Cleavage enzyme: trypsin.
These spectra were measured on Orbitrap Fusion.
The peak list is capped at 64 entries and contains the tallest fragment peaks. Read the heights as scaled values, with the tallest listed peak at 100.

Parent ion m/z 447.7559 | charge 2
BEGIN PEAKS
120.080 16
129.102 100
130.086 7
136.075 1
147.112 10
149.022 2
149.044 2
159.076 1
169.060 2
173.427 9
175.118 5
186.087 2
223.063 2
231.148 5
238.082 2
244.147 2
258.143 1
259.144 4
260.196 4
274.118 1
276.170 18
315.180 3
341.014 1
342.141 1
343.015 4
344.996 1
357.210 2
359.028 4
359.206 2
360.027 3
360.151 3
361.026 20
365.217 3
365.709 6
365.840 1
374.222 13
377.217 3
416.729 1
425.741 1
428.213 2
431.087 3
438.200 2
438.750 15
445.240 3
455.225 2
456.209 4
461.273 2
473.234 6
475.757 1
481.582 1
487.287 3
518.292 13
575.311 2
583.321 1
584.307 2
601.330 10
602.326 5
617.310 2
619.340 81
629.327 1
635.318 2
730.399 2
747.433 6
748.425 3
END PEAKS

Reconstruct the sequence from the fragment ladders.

Precursor m/z 447.7559 at 2+ works out to 893.497 Da neutral mass.

From a start of water plus a proton (19.018), the y ions read from the C-terminal end:
y1 147.112: +128.094 = K
y2 260.196: +113.084 = L/I
y4 461.273: +201.077 = possibly N + S
y5 518.292: +57.019 = G
y6 619.340: +101.048 = T
y7 747.433: +128.093 = K
Subtracting the last y ion from MH+: 147.07 = F

b ladder (N-terminus first), start = proton (1.007):
b2 276.170: +275.163 = possibly F + K
b3 377.217: +101.047 = T
b(n) 635.318: +258.101 = maybe E + E
Interval from the last b ion to the full peptide (MH+ less H2O): 241.18 = possibly K + L/I

So far the sequence reads FKTG<gap 201.077>LK, with masses in place of the unread parts. L is written for L/I.

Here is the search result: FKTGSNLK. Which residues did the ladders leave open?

201.077: SN, 201.075 by calculation
Calculated mass 893.497 Da; observed 893.497 Da.

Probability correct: 0.99
Fragment matches:
120.080,immonium F
129.102,y_1-H2O+
130.086,y_1-NH3+
147.112,y_1+
159.076,int. TG
259.144,b_2-NH3+
260.196,y_2+
276.170,b_2+
357.210,y_3-NH3+
359.206,b_3-H2O+
360.151,int. TGSN
365.217,y_7-H2O++
365.709,y_7-NH3++
374.222,y_7++
377.217,b_3+
438.750,prec-H2O++
461.273,y_4+
518.292,y_5+
601.330,y_6-H2O+
619.340,y_6+
635.318,b_6+
747.433,y_7+